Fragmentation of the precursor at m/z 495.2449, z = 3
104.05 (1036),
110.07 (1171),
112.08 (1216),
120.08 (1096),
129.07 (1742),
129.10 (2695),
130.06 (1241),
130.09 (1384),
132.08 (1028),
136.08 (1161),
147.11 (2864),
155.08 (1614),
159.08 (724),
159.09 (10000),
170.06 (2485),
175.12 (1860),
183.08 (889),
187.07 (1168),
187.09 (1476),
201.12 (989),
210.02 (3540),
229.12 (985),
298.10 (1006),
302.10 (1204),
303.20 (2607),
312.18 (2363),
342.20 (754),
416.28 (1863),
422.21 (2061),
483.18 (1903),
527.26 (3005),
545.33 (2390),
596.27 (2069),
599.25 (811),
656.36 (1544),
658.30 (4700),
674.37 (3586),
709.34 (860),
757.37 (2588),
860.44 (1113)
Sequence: QADADLLVMGTHGR (probable, 90%)
Modified residues: none
Precursor error: -8.1 ppm
Share of listed intensity explained: 29%
Bond coverage: 4 of 13
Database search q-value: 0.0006
Protein: Putative Universal stress protein (NITMOv2_3828, A0A0K2GHW2)
Protein positions: 255-268
Taxon: Nitrospira moscoviensis
Peaks accounted for:
  104.05 M immonium
  110.07 H immonium
  175.12 y1
  183.08 b2-NH3
  298.10 b3-NH3
  302.10 internal DAD
  342.20 internal DLL
  483.18 b5-H2O
  527.26 y5
  596.27 b6-H2O
  658.30 y6
  709.34 b7-H2O
  757.37 y7

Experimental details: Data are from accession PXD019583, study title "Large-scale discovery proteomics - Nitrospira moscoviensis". The material is from Nitrospira moscoviensis. Recorded for this sample: run type: fraction series; strain: M-1; genome: NZ_CP011801.1; material: cells; medium: NOB mineral salts medium with nitrite; setting: membrane bioreactor, steady state; extract: soluble protein fraction, high pH reversed-phase fractionated; fraction: high pH fraction 3. Peptides were generated by digestion with trypsin. Instrument of acquisition: Q Exactive.